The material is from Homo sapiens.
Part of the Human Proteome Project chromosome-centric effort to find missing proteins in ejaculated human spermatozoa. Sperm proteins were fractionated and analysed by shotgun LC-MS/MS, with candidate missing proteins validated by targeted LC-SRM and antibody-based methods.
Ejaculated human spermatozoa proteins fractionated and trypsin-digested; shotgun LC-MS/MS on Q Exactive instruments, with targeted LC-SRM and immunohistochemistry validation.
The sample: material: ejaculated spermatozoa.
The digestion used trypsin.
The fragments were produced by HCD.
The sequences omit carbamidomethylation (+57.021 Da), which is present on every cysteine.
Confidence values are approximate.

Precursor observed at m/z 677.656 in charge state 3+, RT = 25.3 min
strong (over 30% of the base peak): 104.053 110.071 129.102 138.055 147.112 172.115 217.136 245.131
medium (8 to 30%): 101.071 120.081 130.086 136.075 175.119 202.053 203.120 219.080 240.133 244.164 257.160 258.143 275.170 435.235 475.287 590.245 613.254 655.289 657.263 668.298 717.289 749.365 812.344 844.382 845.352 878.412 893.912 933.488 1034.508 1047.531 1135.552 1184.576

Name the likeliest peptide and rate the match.
1. MLVMEDQHNSEIESLQK - 99%

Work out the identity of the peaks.
147.112 [y1 +K] | 275.170 [y2 +Q] | 475.287 [y4 +SL] | 933.488 [y8] | 1047.531 [y9 +N] | 1184.576 [y10 +H] | 844.382 [y14++] | 893.912 [y15++ +V] | 245.131 [b2 +ML] | 129.102 [y1-H2O] | 130.086 [y1-NH3] | 257.160 [y2-H2O] | 258.143 [y2-NH3] | 217.136 [a2] | 101.071 [imm Q] | 104.053 [imm M] | 110.071 [imm H]

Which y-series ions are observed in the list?
y1, y2, y4, y8, y9, y10, y14 and y15.

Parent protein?
Coiled-coil domain-containing protein 150 (CCDC150, Q8NCX0), residues 743 to 759.

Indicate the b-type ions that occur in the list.
b2.

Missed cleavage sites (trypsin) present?
Missed sites: 0.